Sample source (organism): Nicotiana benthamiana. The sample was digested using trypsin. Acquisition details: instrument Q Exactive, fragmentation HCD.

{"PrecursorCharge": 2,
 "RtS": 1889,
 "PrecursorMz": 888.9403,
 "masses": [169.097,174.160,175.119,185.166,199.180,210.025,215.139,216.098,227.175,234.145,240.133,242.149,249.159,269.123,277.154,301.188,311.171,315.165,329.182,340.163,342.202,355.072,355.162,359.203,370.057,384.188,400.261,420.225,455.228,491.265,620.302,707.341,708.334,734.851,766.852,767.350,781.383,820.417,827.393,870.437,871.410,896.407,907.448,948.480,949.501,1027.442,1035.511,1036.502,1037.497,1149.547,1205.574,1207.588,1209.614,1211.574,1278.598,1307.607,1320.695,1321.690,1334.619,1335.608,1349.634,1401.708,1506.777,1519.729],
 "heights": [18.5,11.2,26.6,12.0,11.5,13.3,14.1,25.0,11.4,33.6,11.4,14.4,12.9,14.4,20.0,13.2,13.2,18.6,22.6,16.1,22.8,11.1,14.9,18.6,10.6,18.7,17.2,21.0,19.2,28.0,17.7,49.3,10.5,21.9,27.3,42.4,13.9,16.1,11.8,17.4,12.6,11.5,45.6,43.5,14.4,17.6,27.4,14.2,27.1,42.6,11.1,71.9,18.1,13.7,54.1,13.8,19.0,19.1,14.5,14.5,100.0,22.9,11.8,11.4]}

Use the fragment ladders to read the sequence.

A precursor at m/z 888.9403 with charge 2+ means a neutral mass of 1775.866 Da.

y-ion series, C-terminus onward, starting at 19.018 (water plus a proton):
y2 234.145: +215.127 = a gap consistent with K + S
y3 420.225: +186.080 = W
y4 491.265: +71.040 = A
y5 620.302: +129.037 = E
y6 707.341: +87.039 = S
y7 820.417: +113.076 = L/I
y8 907.448: +87.031 = S
y9 1035.511: +128.063 = Q
y10 1149.547: +114.036 = N
y11 1278.598: +129.051 = E
y12 1349.634: +71.036 = A
y14 1519.729: +170.095 = a gap consistent with A + V, or G + L/I
Intact peptide (MH+) less the final y ion: 257.14 = a gap consistent with E + K, or R + T

b series, N-terminal end first, starting from the mass of a proton (1.007):
b ion 315.165: +314.158 = a gap consistent with K + W, or Q + W
b ion 870.437: +555.272 = unidentified residues

Between the cleavages of b 315.165 and y 1519.729, by the precursor mass: 57.01 = G
Between the cleavages of b 315.165 and y 1349.634, by the precursor mass: 113.08 = L/I

Reading, N- to C-terminus: (257.14 Da)GLAENQSLSEAW(215.127 Da) (unresolved stretches are given as masses). Read L as L or I.

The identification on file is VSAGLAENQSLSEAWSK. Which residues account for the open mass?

257.14 Da is VSA, whose residues add up to 257.138.
215.127 Da is SK, whose residues add up to 215.127.
Peptide mass: 1775.869 Da (calculated).

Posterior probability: 99%
Assignments: y12 = 1349.634, y11 = 1278.598, y6 = 707.341, y8 = 907.448, y10 = 1149.547, y2 = 234.145, y4 = 491.265, y9 = 1035.511, SAG internal = 216.098, QSL internal = 329.182, y3 = 420.225, b4 = 315.165, b2-H2O = 169.097, y5 = 620.302, b9 = 870.437, y7 = 820.417, AGL internal = 242.149, QSL-H2O internal = 311.171, y14 = 1519.729, b3-H2O = 240.133